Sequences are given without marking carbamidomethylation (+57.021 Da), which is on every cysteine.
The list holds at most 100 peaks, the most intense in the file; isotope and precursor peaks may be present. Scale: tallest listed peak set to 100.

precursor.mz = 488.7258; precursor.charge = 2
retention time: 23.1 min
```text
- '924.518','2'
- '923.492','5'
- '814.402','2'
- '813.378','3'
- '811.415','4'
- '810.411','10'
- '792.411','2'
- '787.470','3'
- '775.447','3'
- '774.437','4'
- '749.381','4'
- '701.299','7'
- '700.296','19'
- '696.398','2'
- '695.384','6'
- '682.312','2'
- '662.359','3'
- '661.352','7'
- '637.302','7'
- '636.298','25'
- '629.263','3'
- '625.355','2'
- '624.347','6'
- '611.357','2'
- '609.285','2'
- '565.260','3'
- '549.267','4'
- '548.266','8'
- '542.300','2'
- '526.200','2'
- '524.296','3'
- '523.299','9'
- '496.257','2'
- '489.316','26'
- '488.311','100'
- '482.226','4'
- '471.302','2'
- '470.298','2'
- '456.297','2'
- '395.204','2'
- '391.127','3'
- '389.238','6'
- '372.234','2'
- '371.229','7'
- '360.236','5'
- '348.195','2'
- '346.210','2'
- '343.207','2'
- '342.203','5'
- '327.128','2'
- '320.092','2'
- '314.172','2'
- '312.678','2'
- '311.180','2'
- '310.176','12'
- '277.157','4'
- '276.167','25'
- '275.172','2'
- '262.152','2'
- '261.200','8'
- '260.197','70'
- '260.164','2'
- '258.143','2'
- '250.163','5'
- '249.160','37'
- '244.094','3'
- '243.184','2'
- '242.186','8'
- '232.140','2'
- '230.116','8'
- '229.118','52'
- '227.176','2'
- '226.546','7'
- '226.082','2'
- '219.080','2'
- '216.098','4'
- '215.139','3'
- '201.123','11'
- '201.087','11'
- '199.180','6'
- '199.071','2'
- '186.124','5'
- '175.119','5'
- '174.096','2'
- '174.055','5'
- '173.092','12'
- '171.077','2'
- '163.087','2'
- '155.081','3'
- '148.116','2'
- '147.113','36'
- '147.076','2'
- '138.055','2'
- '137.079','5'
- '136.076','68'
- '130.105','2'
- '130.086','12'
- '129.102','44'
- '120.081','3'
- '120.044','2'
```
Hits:
#1 YIAM[Oxidation]GDYK - 99%
Modifications: oxidation on M4 | Chemical formula: C44H65N9O14S | Calculated monoisotopic mass: 975.4372 Da | Mass error: -0.1 ppm | Share of listed intensity explained: 36% | Bonds covered: 6 of 7 | Protein: 3-oxoacyl-(Acyl-carrier-protein) synthase III (Ferpe_0636, H9UB72) | Residues: 129-136 | Taxon: Fervidobacterium pennivorans | Stretches of unproven order: G5-D6
Marked peaks:
y1 +K	147.113
y2 +Y	310.176
y4 +GD	482.226
y5 +M[Oxidation]	629.263
y6 +A	700.296
y7 +I	813.378
b2 +YI	277.157
b3 +A	348.195
y1-H2O	129.102
y1-NH3	130.086
y5-CH4SO	565.260
y6-CH4SO	636.298
y7-CH4SO	749.381
a2	249.160
internal-M[Oxidation]GD	320.092
internal-AM[Oxidation]GD	391.127
imm. Y	136.076
y1-H2O iso1	130.105
imm. Y iso1	137.079
y1 iso1	148.116
a2 iso1	250.163
y2 iso1	311.180
y6-CH4SO iso1	637.302
y6 iso1	701.299
Another precursor seems to contribute: NEGKLIDATYGRK (3+, m/z 488.93): b2 244.094, y3 360.236, y4 523.299, y5 624.347, y6 695.384, y7 810.411, y8 923.492

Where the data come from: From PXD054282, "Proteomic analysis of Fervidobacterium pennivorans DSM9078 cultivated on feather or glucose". The sample was prepared from Fervidobacterium pennivorans DSM 9078. Conditions of this sample: strain: DSM 9078; genome: CP003260. Enzymatic digestion was performed using trypsin. Tandem mass spectra were obtained on Orbitrap Exploris 480.